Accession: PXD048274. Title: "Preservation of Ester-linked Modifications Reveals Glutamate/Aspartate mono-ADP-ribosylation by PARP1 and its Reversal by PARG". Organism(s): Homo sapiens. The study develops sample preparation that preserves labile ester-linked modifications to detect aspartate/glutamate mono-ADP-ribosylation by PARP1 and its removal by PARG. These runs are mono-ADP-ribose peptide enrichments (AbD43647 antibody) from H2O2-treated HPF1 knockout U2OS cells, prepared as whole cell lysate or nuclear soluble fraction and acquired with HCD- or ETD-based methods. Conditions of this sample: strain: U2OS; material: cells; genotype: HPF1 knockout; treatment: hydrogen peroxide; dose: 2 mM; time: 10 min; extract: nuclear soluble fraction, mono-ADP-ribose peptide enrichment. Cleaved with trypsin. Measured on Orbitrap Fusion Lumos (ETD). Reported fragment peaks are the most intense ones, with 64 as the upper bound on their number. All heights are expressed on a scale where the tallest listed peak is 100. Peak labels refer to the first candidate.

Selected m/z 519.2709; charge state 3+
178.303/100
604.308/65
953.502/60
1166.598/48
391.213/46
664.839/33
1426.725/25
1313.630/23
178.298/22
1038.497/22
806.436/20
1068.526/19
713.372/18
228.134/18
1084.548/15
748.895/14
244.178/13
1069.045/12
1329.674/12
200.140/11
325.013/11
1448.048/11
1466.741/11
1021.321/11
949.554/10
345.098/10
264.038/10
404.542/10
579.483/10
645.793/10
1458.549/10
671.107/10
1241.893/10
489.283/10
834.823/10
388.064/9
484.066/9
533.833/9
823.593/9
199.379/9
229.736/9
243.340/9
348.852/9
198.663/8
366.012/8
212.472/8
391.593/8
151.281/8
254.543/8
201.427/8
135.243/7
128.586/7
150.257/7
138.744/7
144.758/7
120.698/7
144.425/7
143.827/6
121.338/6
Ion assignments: y8 1084.548; z2 244.178; z3 391.213; z6 806.436; z7 953.502; z8 1068.526; z11^2 713.372; c4 489.283; c5 604.308; c8 1038.497; c9 1166.598; c10 1313.630; c11 1426.725
What it could be:
1. NLPFDFTWKM[Oxidation]LK (99%)
Matched intensity: 41%
Bond coverage: 8 of 11
Order not fixed by the main ion series: L2-F4, T7-W8